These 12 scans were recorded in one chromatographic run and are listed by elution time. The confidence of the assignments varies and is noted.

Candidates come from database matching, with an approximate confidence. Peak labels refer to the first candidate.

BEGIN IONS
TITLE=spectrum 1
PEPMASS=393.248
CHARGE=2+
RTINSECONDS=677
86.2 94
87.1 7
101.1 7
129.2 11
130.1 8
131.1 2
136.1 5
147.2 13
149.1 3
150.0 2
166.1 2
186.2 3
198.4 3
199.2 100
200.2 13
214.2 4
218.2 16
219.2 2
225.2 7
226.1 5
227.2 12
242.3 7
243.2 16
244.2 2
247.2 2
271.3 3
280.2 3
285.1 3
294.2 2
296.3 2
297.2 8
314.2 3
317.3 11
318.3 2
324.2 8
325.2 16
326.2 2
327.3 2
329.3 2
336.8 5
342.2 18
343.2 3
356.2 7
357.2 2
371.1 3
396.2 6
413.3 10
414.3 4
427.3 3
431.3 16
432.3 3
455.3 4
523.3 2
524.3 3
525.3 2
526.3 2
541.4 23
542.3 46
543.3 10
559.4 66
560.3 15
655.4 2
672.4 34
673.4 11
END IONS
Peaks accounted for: y1-H2O = 129.2, y1 = 147.2, a2 = 199.2, y2 = 218.2, b2 = 227.2, y5²⁺ = 280.2, y3 = 317.3, y4-H2O = 413.3, y4 = 431.3, y4 M+1 = 432.3, y5-H2O = 541.4, y5-NH3 = 542.3, y5-NH3 M+1 = 543.3, y5 = 559.4, y5 M+1 = 560.3, y6 = 672.4, y6 M+1 = 673.4
Suggested sequence: LIQNVAK 0.95
Mods: none; Formula: C35H64N10O10

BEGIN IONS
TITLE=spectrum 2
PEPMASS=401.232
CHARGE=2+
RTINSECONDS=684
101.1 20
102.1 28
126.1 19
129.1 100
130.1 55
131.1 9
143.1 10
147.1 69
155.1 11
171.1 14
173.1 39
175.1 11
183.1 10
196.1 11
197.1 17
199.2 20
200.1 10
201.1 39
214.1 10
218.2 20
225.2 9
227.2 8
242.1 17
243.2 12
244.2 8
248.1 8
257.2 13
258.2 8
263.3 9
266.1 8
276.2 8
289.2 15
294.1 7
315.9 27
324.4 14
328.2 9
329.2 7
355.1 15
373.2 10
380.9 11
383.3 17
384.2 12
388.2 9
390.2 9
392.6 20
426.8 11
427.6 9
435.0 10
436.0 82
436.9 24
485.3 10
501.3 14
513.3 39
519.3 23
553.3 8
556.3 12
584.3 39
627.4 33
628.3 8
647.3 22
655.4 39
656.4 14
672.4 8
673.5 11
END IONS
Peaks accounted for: a1 = 129.1, y1 = 147.1, y2 = 218.2, y3 = 289.2, b3 = 384.2, b4 = 513.3, b5 = 584.3, b6 = 655.4, b6 M+1 = 656.4
Suggested sequence: RVQEAAK 0.35 or another sequence or form 0.65

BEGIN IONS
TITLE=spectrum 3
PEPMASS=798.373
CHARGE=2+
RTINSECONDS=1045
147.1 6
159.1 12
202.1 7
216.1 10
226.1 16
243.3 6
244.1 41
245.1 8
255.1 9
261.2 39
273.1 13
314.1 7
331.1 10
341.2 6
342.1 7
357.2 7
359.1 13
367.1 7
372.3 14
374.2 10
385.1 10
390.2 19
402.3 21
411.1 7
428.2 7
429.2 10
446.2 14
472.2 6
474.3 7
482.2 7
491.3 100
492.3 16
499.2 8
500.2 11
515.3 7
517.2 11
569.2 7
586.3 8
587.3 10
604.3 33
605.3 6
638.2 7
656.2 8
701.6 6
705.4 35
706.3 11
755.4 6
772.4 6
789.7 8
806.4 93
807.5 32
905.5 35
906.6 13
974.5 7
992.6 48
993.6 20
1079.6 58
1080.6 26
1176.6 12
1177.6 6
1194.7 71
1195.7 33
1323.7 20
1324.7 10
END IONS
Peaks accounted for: none made
Suggested sequence: unidentified

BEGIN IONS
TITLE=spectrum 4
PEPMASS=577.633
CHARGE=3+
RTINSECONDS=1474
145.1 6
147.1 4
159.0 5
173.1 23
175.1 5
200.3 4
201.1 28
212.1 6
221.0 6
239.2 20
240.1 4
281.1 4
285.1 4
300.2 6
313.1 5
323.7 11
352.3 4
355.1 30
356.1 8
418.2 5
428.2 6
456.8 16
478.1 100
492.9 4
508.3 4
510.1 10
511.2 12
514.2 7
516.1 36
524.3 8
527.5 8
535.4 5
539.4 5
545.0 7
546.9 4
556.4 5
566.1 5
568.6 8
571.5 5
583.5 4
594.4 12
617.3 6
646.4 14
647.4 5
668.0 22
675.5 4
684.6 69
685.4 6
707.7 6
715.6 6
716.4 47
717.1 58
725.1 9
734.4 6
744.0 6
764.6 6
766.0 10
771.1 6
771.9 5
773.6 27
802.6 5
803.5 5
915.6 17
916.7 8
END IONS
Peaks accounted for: none made
Suggested sequence: not identified

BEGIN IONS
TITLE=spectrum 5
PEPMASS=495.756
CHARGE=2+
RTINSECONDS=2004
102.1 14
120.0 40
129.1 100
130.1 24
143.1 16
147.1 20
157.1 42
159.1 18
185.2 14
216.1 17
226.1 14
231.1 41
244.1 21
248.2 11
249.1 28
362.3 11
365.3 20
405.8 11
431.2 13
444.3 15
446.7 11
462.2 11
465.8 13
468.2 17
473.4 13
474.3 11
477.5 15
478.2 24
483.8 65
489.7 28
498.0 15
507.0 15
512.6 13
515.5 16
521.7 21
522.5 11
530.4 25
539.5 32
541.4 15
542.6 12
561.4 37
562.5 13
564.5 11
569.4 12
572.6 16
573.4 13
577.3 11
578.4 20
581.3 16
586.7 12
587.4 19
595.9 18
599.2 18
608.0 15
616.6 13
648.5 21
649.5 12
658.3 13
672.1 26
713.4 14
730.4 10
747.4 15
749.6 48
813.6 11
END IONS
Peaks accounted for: none made
Suggested sequence: no peptide assigned

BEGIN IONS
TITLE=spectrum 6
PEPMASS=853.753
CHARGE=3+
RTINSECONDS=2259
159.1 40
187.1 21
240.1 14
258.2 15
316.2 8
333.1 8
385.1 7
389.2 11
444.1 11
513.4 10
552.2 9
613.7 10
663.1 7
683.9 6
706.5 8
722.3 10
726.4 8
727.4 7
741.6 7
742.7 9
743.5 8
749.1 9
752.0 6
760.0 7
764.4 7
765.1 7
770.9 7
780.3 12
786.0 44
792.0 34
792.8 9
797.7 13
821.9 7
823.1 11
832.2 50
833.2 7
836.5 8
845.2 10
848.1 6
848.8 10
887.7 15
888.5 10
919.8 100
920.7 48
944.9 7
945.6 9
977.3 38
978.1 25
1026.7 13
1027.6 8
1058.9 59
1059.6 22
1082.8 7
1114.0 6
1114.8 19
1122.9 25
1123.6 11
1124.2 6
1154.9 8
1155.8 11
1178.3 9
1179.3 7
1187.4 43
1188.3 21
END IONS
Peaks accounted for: imm. W = 159.1, b2 = 187.1, b3 = 316.2, b4 = 444.1, y16³⁺ = 613.7, b6 = 722.3, y6 = 726.4, y19³⁺ = 749.1, y20³⁺ = 792.0, y7 = 797.7, parent-H2O³⁺ = 848.1, y16²⁺ = 919.8, y17²⁺ = 977.3, y9 = 1026.7, y9 M+1 = 1027.6, y18²⁺ = 1058.9, y19²⁺ = 1122.9, y20-H2O²⁺ = 1178.3, y20²⁺ = 1187.4
Suggested sequence: SVEQYDPATDKWITKAPM(+15.99)TYAK 0.90
Mods: oxidation on M18; Formula: C115H175N27O37S

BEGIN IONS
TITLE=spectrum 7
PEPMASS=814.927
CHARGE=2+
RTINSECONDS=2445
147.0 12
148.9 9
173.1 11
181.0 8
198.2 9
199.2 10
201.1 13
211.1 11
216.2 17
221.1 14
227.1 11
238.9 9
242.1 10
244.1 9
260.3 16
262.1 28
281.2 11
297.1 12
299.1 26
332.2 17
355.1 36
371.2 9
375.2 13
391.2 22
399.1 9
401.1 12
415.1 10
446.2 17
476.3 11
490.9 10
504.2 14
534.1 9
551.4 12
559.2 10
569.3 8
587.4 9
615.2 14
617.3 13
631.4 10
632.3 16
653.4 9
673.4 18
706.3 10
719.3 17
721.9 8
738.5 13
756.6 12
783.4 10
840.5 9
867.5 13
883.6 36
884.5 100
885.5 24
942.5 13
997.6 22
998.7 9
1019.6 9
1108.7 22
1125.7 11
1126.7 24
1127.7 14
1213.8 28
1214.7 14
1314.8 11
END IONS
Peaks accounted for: y1 = 147.0, a2 = 242.1, a3 = 371.2, y3 = 375.2, y9²⁺ = 551.4, y5 = 632.3, b6-NH3 = 738.5, b7-NH3 = 867.5, b7 = 884.5, b7 M+1 = 885.5, b8 = 997.6, b8 M+1 = 998.7, b9-H2O = 1108.7, b9 = 1126.7, b9 M+1 = 1127.7
Suggested sequence: IREEINELEQEVK 0.40 or another sequence or form 0.60

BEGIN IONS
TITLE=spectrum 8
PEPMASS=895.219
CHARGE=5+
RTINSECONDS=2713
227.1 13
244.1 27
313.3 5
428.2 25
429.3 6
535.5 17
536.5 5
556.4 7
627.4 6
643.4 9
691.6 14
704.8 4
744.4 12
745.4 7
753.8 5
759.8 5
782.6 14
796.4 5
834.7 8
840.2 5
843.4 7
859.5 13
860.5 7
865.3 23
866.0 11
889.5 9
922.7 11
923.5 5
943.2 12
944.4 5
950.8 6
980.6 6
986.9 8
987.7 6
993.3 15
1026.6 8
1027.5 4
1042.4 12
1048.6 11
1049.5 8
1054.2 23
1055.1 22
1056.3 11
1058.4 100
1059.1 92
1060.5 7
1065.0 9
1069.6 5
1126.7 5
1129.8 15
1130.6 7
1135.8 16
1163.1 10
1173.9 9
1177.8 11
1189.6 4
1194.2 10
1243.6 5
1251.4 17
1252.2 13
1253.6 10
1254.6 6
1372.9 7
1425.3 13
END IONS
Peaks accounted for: b2-NH3 = 227.1, b2 = 244.1, y4 = 428.2, y4 M+1 = 429.3, y10²⁺ = 535.5, y12²⁺ = 627.4, y6 = 643.4, y7 = 744.4, y7 M+1 = 745.4, y21³⁺ = 782.6, b22³⁺ = 834.7, y8 = 859.5, y8 M+1 = 860.5, y16²⁺ = 865.3, y17²⁺ = 922.7, y10 = 1069.6, b21²⁺ = 1177.8, b22²⁺ = 1251.4, y12 = 1253.6, y12 M+1 = 1254.6, b24²⁺ = 1372.9
Suggested sequence: DQPNTSM(+15.99)SRYDANKPATYAPEFQDPSKYPSPLDTSQPVGR 0.90
Mods: oxidation on M7; Formula: C193H291N53O68S

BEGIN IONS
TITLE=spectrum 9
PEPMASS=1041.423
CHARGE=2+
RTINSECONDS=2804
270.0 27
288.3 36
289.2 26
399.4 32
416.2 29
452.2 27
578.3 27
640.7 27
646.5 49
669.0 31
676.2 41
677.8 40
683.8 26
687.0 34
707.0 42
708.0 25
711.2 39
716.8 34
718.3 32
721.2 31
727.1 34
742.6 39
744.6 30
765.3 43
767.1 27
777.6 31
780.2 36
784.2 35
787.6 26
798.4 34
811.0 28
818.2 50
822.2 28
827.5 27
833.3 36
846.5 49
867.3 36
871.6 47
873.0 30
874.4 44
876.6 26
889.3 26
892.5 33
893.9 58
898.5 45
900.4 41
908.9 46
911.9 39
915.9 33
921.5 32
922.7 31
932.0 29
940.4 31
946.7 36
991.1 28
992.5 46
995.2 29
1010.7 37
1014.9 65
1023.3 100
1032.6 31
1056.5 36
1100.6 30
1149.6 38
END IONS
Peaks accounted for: none made
Suggested sequence: no reliable match

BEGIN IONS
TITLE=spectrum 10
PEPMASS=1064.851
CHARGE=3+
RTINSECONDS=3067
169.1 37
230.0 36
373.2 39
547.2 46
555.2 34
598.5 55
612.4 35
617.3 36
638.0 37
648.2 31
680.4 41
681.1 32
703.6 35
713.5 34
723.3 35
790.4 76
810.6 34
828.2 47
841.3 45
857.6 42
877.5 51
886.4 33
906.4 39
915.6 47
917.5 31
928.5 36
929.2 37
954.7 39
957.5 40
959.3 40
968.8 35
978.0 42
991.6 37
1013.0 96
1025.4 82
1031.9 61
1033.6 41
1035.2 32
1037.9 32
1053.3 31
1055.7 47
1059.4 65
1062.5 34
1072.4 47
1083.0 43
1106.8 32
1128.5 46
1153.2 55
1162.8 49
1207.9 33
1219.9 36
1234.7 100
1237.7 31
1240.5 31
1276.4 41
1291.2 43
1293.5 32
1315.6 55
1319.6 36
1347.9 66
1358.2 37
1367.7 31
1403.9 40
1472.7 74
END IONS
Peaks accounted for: none made
Suggested sequence: not identified

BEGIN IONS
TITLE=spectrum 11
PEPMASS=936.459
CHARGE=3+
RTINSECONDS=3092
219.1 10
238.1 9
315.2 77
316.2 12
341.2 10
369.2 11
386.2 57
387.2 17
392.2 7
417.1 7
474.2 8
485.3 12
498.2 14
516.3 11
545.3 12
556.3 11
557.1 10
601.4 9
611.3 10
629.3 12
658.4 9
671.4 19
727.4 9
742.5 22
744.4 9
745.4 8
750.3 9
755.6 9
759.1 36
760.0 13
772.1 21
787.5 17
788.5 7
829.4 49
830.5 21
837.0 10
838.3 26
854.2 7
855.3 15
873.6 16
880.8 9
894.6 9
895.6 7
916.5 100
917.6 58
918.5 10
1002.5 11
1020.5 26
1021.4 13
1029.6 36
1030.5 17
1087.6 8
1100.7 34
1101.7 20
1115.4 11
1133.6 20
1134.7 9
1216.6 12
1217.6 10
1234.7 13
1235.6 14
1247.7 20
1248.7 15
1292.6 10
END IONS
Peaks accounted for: y3 = 315.2, b4-H2O or y4-NH3 = 369.2, y4 = 386.2, y5 = 485.3, b5-H2O = 498.2, b5 = 516.3, y6 = 556.3, a6 = 601.4, b6-H2O = 611.3, b6 = 629.3, y7 = 671.4, y8 = 742.5, b7 = 744.4, y16²⁺ = 759.1, b15-H2O²⁺ = 772.1, y17²⁺ = 787.5, y9 = 829.4, y9 M+1 = 830.5, b16²⁺ = 854.2, b8-H2O = 855.3, b8 = 873.6, y19²⁺ = 894.6, y10 = 916.5, y10 M+1 = 917.6, b9-H2O = 1002.5, b9 = 1020.5, b9 M+1 = 1021.4, y11 = 1029.6, y11 M+1 = 1030.5, y12 = 1100.7, y12 M+1 = 1101.7, b10 = 1133.6, b10 M+1 = 1134.7, b11-H2O = 1216.6, b11-H2O M+1 = 1217.6, b11 = 1234.7, y13 = 1247.7, y13 M+1 = 1248.7
Suggested sequence: ESGLELDEFLTGPTAM(+15.99)AISSADAVAPAK 0.99
Mods: oxidation on M16; Formula: C121H195N29O45S

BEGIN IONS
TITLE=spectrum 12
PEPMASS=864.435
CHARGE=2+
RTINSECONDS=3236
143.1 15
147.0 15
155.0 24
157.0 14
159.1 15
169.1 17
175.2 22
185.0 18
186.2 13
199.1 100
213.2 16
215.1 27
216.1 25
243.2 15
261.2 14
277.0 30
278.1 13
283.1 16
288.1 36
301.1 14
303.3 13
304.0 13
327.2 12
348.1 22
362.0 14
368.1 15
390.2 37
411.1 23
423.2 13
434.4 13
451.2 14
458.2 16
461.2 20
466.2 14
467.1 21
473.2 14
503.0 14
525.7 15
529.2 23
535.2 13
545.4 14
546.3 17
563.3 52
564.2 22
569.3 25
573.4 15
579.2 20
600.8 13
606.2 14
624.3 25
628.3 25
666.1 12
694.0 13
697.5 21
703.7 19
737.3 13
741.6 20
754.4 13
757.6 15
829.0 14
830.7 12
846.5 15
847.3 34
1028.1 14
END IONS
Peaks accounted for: none made
Suggested sequence: no confident match

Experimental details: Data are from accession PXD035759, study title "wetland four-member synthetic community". A four-species synthetic wetland community (cellulolytic fermenter, sulfate reducer, hydrogenotrophic and acetoclastic methanogens) was grown on cellulose for 7 days, with or without daily sulfate addition, to study cross-feeding and the response to sulfate intrusion. Experimental condition: organism: Ruminiclostridium cellulolyticum + Desulfovibrio vulgaris + Methanospirillum hungatei + Methanosaeta concilii; strain: H10 + Hildenborough + JF-1 + GP6; material: cells (quad-culture cell pellet); medium: modified VM medium with 10 g/L cellulose. Digestion protease: trypsin. The spectra come from LTQ Orbitrap Elite, and fragmentation was by HCD. MS2 resolution: low (0.5 m/z tolerance).